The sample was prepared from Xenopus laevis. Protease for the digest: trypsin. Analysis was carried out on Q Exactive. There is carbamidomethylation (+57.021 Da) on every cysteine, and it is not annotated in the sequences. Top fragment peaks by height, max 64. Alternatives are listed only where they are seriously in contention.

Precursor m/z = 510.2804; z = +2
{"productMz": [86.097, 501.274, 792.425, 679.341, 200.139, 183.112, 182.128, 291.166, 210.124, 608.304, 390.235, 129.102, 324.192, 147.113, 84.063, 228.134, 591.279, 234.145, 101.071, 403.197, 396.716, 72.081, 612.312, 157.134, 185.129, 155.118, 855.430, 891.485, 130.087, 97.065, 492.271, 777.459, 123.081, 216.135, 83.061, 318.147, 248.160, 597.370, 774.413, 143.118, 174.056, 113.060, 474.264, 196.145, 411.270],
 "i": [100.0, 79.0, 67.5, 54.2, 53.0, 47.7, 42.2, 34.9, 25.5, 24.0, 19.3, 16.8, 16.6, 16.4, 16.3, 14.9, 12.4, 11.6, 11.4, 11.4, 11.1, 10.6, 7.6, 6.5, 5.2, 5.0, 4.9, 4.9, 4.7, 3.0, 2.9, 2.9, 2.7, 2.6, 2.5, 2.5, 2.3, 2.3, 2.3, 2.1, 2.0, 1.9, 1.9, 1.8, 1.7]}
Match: QVLAW(diox)VGSK
Confidence: 0.90
Runners-up: none found
Chemical formula: C46H74N12O14 | Error: +1.5 ppm | Order not fixed by the main ion series: none
What each peak is:
86.097 → Imm-L/I
501.274 → parent-H2O(2+)
792.425 → y7
679.341 → y6
200.139 → a2
291.166 → y3
210.124 → b2-H2O
608.304 → y5
390.235 → y4
129.102 → y1-H2O
324.192 → b3-NH3
147.113 → y1
228.134 → b2
591.279 → y5-NH3
234.145 → y2
101.071 → a1
403.197 → internal LAW(diox)
396.716 → y7(2+)
72.081 → Imm-V
612.312 → b5-H2O
157.134 → internal LA-CO
185.129 → internal LA
855.430 → b8-H2O
891.485 → y8
130.087 → y1-NH3
216.135 → y2-H2O
318.147 → internal W(diox)V
774.413 → y7-H2O